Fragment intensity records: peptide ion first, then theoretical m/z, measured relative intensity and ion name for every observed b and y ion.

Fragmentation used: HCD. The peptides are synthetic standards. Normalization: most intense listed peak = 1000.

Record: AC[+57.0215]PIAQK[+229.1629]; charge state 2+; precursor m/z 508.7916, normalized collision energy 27
232.075 / 140 (b2)
329.128 / 20 (b3)
376.276 / 90 (y1)
393.258 / 1000 (y5²⁺)
442.212 / 50 (b4)
473.273 / 30 (y6²⁺)
504.334 / 100 (y2)
575.371 / 230 (y3)
785.508 / 260 (y5)

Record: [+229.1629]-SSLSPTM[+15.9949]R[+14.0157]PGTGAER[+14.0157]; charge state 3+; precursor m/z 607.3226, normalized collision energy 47
189.135 / 1000 (y1)
317.202 / 220 (b1)
318.177 / 20 (y2)
351.182 / 120 (y7²⁺)
389.214 / 20 (y3)
404.234 / 490 (b2)
436.241 / 100 (y8²⁺)
446.236 / 230 (y4)
517.318 / 520 (b3)
547.283 / 120 (y5)
604.350 / 770 (b4)
701.358 / 950 (y7)
802.451 / 120 (b6)

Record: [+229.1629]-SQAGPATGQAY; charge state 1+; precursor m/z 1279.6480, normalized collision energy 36
182.081 / 30 (y1)
253.118 / 20 (y2)
317.202 / 430 (b1)
438.198 / 20 (y4)
445.261 / 1000 (b2)
516.298 / 790 (b3)
539.246 / 20 (y5)
573.319 / 970 (b4)
670.372 / 220 (b5)
707.336 / 100 (y7)
741.409 / 610 (b6)
764.357 / 50 (y8)
842.457 / 320 (b7)
899.478 / 260 (b8)
1027.537 / 380 (b9)
1098.574 / 100 (b10)

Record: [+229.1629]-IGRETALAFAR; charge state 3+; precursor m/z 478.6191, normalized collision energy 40
175.119 / 1000 (y1)
246.156 / 50 (y2)
278.692 / 100 (b3²⁺)
343.213 / 20 (b4²⁺)
343.254 / 70 (b1)
393.224 / 90 (y3)
400.276 / 50 (b2)
429.256 / 80 (b6²⁺)
464.262 / 280 (y4)
485.798 / 190 (b7²⁺)
521.316 / 260 (b8²⁺)
546.301 / 40 (y10²⁺)
594.851 / 50 (b9²⁺)
648.383 / 80 (y6)
749.430 / 60 (y7)
878.473 / 30 (y8)
970.588 / 10 (b7)
1041.625 / 10 (b8)

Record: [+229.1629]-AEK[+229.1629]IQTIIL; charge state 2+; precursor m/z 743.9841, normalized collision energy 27
245.186 / 30 (y2)
301.207 / 20 (b1)
430.250 / 20 (b2)
450.800 / 30 (b4²⁺)
514.829 / 110 (b5²⁺)
565.353 / 280 (b6²⁺)
621.895 / 930 (b7²⁺)
678.437 / 1000 (b8²⁺)
900.592 / 10 (b4)
1028.651 / 20 (b5)